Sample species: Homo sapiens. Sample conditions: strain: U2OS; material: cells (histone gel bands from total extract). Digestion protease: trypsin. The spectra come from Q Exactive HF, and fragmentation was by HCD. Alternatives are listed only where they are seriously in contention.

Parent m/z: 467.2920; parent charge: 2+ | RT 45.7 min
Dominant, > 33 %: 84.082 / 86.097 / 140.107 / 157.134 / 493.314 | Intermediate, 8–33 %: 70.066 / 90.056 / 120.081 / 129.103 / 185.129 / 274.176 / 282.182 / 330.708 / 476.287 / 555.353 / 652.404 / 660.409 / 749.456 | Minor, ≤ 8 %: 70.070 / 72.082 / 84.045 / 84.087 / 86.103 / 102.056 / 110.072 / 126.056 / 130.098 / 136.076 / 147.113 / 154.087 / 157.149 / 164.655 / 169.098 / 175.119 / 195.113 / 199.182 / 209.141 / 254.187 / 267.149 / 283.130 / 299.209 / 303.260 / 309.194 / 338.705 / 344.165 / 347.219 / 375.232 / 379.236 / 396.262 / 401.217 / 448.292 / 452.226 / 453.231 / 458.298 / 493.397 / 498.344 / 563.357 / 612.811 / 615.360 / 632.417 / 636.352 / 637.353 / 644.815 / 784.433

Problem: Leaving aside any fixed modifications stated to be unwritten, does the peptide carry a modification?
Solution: Yes, specifically propionylation on K6 and propionylation on K7.

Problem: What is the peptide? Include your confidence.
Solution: LAPPPK[Propionyl]K[Propionyl]A (prob. 0.90)

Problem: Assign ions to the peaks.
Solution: {"70.07": "immonium P", "86.10": "immonium L/I", "90.06": "y1", "157.13": "a2", "169.10": "internal-AP", "185.13": "b2", "195.11": "internal-PP", "254.19": "a3", "274.18": "y2", "282.18": "b3", "330.71": "b6^2", "375.23": "y6^2", "379.24": "b4", "448.29": "a5", "458.30": "y3", "476.29": "b5", "555.35": "y4", "563.36": "internal-PPK[Propionyl]K[Propionyl]", "632.42": "a6", "652.40": "y5", "660.41": "b6", "749.46": "y6"}

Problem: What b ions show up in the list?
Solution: b2, b3, b4, b5 and b6.